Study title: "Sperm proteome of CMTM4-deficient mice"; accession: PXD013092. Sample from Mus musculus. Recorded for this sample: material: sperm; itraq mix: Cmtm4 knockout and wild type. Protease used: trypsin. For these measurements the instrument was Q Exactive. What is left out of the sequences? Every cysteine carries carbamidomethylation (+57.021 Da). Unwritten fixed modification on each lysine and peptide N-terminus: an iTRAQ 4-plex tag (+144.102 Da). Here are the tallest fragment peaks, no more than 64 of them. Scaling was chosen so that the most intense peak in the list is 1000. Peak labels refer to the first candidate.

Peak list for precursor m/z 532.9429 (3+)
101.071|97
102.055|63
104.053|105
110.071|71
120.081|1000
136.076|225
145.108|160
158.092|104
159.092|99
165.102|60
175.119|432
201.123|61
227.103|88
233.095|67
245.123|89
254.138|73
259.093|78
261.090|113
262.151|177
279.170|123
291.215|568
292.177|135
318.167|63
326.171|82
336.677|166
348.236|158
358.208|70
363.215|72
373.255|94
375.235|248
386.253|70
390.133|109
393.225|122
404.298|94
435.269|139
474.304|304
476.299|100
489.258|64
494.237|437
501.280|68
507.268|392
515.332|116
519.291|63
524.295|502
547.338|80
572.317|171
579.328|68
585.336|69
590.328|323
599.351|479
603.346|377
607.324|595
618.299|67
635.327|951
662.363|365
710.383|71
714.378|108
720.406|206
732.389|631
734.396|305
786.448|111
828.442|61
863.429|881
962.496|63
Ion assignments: {"y1 +R": 175.119, "y2 +S": 262.151, "y3 +L": 375.235, "y4 +V": 474.304, "y5 +E": 603.346, "y6 +E": 732.389, "y7 +M": 863.429, "y8 +V": 962.496, "b1 +F": 292.177, "b2 +T": 393.225, "b3 +N": 507.268, "b4 +Q": 635.327, "b5 +V": 734.396, "y1-NH3": 158.092, "y2-NH3": 245.123, "y3-NH3": 358.208, "y5-H2O": 585.336, "y6-H2O": 714.378, "b3-H2O": 489.258, "b4-NH3": 618.299, "LS internal": 201.123, "ME-CO internal": 233.095, "EE internal": 259.093, "ME internal": 261.090, "MEE internal": 390.133, "immonium Q": 101.071, "immonium E": 102.055, "immonium M": 104.053, "immonium F": 120.081, "tag ion": 145.108}
Sequence: FTNQVMEEVLSR
How sure: very strong, 99%
Chemical formula: C66[13C]3H113N18[15N]O22S | Theoretical neutral mass: 1595.8099 Da | Precursor error: -1.9 ppm | Share of listed intensity explained: 55% | Backbone bonds with an ion: 11 of 11 | From protein: Maestro heat-like repeat-containing protein family member 1 (Mroh1, E0CZ22) | Precursor neutral mass: 1595.807 Da | Residues whose order the peaks leave open: none